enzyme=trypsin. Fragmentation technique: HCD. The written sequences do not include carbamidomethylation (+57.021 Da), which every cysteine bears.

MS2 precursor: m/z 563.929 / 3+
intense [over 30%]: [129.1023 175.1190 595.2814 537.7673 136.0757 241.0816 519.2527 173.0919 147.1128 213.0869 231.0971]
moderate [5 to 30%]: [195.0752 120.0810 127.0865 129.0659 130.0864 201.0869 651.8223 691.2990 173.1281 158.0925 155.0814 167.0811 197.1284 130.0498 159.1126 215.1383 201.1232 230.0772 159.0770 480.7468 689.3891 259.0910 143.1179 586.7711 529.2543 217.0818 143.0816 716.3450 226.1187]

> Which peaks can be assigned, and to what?
y1 +R (175.1190); y5 (519.2527); y7 +GD (691.2990); y9^2+ +LR (480.7468); y10^2+ +N (537.7673); y11^2+ +D (595.2814); y12^2+ +L (651.8223); y13^2+ +E (716.3450); b2 +EE (259.0910); y1-NH3 (158.0925); y10-NH3^2+ (529.2543); y11-NH3^2+ (586.7711); b2-H2O (241.0816); a2 (231.0971); GT internal (159.0770); DN internal (230.0772)

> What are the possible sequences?
EEELDNLRGDGTGER
Assignment confidence: very high

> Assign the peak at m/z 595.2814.
Identity of m/z 595.2814: y11^2+ - the last 11 residues (DNLRGDGTGER), charge 2+.

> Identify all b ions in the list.
b2.

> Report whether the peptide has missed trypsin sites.
1, after R8.